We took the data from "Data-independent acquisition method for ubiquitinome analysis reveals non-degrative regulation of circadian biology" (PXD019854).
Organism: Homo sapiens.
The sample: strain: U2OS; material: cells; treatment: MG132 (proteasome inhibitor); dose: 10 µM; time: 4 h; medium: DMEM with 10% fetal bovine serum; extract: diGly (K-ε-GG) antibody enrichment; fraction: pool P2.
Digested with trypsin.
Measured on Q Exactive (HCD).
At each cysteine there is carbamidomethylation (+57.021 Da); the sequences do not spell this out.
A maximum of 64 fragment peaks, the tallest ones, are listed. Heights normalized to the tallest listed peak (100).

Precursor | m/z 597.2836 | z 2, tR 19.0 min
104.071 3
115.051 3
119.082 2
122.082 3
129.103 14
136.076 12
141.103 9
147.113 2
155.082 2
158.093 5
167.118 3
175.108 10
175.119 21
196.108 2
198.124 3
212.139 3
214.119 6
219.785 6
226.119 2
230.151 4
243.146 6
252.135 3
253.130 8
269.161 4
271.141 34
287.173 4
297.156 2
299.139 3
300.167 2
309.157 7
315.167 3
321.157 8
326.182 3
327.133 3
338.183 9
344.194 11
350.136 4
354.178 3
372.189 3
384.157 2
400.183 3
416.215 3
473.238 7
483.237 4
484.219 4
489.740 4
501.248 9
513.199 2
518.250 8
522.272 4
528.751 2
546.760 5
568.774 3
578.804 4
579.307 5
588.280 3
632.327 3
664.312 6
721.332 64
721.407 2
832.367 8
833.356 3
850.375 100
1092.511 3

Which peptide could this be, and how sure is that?
1. TK[GG]EGYYYR: 99%

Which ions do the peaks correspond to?
ion	m/z
y(1)	175.119
y(2)	338.183
y(3)	501.248
y(4)	664.312
y(5)	721.332
y(6)	850.375
y(7)	1092.511
y(7)²⁺	546.760
b(2)	344.194
b(3)	473.238
y(1)-NH3	158.093
y(2)-NH3	321.157
y(3)-H2O	483.237
y(3)-NH3	484.219
y(6)-H2O	832.367
y(6)-NH3	833.356
b(2)-H2O	326.182
p-H2O²⁺	588.280
int YY-CO	299.139
int YY	327.133
int EGY	350.136
int K[GG]E-H2O	354.178
int K[GG]E	372.189
int GYY	384.157
int EGYY	513.199
imm(Y)	136.076